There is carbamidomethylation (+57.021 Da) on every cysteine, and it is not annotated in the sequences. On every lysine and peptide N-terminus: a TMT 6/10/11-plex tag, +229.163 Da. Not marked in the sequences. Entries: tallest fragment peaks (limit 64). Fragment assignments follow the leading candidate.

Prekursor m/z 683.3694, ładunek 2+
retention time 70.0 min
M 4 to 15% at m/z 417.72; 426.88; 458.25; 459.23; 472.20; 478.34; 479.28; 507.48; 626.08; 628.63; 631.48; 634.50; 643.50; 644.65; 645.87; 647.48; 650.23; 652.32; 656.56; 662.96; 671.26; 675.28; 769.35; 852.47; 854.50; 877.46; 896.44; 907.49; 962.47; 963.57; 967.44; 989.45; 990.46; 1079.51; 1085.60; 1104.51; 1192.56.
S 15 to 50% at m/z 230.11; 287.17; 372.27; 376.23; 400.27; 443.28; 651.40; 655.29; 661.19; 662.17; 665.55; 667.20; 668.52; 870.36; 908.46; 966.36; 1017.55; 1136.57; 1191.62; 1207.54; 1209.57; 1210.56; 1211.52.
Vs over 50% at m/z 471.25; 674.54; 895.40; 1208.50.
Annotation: 895.40 y8 | 966.36 y9 | 1079.51 y10 | 287.17 b1 | 400.27 b2 | 471.25 b3 | 769.35 b6 | 870.36 b7 | 1017.55 b8 | 1104.51 b9 | 1191.62 b10 | 852.47 b7-H2O | 372.27 a2 | 443.28 a3 | 674.54 p-H2O++ | 472.20 b3 13C | 896.44 y8 13C | 967.44 y9 13C | 1192.56 b10 13C
Best candidate: GLAPNSTFSSR (confidence 99%)
Modified residues: only the fixed ones; Molecular formula: C56[13C]4H97N16[15N]O19; Theoretical neutral mass: 1364.7251 Da; Precursor error: -0.6 ppm; Explained intensity: 43%; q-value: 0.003; Order not shown by the fragments: P4-S6

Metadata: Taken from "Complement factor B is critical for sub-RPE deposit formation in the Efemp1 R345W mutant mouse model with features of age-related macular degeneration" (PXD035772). Sample organism: Mus musculus. The proteins were cleaved with trypsin. Fragmentation was carried out by CID, with Orbitrap Fusion Lumos as the instrument. The fragment scans are low resolution (about ±0.5 m/z).